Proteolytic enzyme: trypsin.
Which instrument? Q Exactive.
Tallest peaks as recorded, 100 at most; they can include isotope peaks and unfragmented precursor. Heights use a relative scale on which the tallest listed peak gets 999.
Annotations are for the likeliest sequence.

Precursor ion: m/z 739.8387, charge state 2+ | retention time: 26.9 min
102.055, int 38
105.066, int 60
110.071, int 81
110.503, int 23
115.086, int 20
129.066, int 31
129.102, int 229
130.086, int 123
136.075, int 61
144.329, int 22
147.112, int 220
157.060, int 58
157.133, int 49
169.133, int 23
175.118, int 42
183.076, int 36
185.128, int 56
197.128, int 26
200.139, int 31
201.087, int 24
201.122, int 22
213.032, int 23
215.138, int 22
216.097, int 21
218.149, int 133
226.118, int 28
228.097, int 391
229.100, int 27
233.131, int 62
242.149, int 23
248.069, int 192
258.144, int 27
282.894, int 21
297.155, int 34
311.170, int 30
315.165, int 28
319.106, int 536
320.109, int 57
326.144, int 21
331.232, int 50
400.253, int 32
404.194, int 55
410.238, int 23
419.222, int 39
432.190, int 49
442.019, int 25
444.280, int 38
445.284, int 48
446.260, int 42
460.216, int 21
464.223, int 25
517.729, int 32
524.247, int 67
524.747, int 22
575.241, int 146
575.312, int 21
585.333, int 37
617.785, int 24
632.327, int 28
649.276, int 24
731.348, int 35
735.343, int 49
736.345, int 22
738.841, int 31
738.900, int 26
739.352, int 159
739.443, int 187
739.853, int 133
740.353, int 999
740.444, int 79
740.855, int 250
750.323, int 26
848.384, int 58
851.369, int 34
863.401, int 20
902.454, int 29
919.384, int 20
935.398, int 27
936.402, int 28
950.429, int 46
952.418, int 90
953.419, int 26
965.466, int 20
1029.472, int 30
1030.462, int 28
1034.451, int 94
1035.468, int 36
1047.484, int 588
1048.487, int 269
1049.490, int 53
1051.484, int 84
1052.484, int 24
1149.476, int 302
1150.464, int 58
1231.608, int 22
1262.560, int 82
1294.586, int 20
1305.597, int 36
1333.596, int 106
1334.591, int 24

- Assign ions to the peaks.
  147.112	y_1
419.222	y_4
575.312	y_6
735.343	y_7
863.401	y_8
950.429	y_9
1047.484	y_10
524.247	y_10++
1231.608	y_12
248.069	b_2
319.106	b_3
432.190	b_4
129.102	y_1-H2O
130.086	y_1-NH3
258.144	y_2-NH3
315.165	y_3-NH3
1029.472	y_10-H2O
1030.462	y_10-NH3
404.194	a_4
320.109	b_3 isotope
524.747	y_10++ isotope
736.345	y_7 isotope
1048.487	y_10 isotope
1049.490	y_10 2nd isotope

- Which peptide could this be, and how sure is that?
  - SC[Carbamidomethyl]AIPSQC[Carbamidomethyl]GVSGQK [very high]
Likely interfering peptide: IAGSVVTTTSGDNEK, 2+, precursor 739.87. Ions: b_2 185.128, b_3 242.149, y_6 649.276, y_7 750.323, y_8 851.369, y_9 952.418, y_10 1051.484